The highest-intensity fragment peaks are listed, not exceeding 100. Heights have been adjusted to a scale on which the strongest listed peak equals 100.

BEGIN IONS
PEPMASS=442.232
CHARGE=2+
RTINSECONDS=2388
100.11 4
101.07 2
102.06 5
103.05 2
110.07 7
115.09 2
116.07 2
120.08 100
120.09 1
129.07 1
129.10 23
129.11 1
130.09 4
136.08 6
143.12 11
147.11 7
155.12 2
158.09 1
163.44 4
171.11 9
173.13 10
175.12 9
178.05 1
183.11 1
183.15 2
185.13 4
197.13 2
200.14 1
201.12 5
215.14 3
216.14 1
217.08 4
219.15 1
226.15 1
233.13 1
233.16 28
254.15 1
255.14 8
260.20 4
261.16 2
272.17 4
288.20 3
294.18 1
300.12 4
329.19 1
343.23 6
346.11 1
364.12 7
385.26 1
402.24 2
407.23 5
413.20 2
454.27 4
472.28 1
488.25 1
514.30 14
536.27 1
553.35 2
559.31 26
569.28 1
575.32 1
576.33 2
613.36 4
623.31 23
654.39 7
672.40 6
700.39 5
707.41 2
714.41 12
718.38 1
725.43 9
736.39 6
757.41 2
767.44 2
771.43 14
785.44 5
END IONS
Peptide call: FLSEM(ox)LK
Assignment confidence: 99%
PTMs: oxidation on M5
Molecular formula: C40H66N8O12S
Share of listed intensity explained: 53%
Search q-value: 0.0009
Precursor neutral mass: 882.449 Da
Ions assigned:
mz,ion
102.06,E immonium
120.08,F immonium
129.10,y1-H2O
130.09,y1-NH3
147.11,y1
233.16,a2
260.20,y2
261.16,b2
343.23,y3-CH4SO
346.11,int. SEM(ox)-H2O
364.12,int. SEM(ox)
407.23,y3
536.27,y4
559.31,y5-CH4SO
623.31,y5
718.38,y6-H2O
736.39,y6

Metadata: Species sampled: Sus scrofa domesticus. Conditions of this sample: strain: primary endometrial cells; material: extracellular vesicles from cell culture medium; medium: DMEM without fetal bovine serum. Digestion enzyme: trypsin. Analysis was carried out on Q Exactive.